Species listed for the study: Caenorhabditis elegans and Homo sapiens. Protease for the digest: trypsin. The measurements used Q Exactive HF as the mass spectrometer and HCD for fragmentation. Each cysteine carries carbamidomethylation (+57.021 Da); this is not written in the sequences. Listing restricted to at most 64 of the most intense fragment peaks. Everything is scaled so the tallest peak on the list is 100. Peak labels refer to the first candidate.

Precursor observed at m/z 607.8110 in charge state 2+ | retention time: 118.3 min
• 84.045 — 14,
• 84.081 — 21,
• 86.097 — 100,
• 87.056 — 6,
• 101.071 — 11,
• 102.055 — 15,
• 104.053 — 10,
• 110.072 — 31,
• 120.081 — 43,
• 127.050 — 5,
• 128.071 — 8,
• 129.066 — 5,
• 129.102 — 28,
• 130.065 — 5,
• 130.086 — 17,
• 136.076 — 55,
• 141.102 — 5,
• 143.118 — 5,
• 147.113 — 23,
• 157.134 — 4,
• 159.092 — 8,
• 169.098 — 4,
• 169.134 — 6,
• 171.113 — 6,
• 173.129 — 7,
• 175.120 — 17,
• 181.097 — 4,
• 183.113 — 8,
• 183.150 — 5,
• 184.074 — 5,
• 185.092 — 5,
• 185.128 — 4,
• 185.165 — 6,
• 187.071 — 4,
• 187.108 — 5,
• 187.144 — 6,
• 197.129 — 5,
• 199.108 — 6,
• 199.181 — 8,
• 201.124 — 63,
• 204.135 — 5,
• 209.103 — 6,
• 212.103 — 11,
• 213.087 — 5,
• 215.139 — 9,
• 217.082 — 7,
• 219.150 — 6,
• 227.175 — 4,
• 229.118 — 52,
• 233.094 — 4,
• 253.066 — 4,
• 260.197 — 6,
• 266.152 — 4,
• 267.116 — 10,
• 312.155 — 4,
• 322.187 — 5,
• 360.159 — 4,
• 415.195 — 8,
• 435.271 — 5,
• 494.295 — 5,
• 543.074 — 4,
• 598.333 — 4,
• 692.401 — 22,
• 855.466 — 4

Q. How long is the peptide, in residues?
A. 10 residues in total.

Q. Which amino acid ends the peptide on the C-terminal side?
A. It is lysine (K).

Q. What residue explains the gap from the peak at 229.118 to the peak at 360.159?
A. The difference is 131.041, which corresponds to methionine (M), residue mass 131.040.

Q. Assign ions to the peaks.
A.
84.045	imm. E-18
84.081	imm. K-17
86.097	imm. L/I
102.055	imm. E
104.053	imm. M
120.081	imm. F
129.102	y1-18
130.086	y1-17
136.076	imm. Y
147.113	y1
171.113	internal PT-28
181.097	internal PT-18
199.108	internal PT
201.124	a2
229.118	b2
260.197	y2
360.159	b3
494.295	y4
692.401	y6
855.466	y7

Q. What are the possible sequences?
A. VEMYPTFSIK (confidence 0.99)